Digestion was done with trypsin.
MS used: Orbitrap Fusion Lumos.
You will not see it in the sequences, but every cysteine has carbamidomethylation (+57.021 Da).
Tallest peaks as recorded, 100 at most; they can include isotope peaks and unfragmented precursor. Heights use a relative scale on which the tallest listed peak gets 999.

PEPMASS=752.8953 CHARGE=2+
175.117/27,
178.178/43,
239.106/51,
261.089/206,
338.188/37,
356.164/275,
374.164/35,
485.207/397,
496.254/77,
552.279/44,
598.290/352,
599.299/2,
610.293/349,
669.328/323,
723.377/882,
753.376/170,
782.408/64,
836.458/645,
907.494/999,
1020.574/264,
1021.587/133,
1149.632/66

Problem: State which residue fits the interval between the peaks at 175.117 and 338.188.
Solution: The spacing of 163.071 matches tyrosine (Y), whose residue mass is 163.063.

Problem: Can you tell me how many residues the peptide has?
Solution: 13 residues in total.

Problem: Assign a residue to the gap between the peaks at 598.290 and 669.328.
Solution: The observed gap, 71.038, agrees with the residue mass of alanine (A), 71.037.

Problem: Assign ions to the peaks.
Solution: 175.117 y1 +R, 338.188 y2 +Y, 496.254 y4 +GT, 610.293 y5 +N, 723.377 y6 +I, 836.458 y7 +I, 907.494 y8 +A, 1020.574 y9 +L, 1149.632 y10 +E, 356.164 b3 +(-17.03)-QLM, 485.207 b4 +E, 598.290 b5 +L, 669.328 b6 +A, 782.408 b7 +I, 261.089 internal ME

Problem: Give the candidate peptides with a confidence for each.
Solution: (-17.03)-QLMELAIINGTYR
Chance of being right: 0.99

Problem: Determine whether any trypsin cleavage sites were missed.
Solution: Count: 0.

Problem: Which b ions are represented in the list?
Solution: b3, b4, b5, b6 and b7.

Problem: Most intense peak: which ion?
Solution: m/z 907.494 = y8; the last 8 residues (AIINGTYR), charge 1+.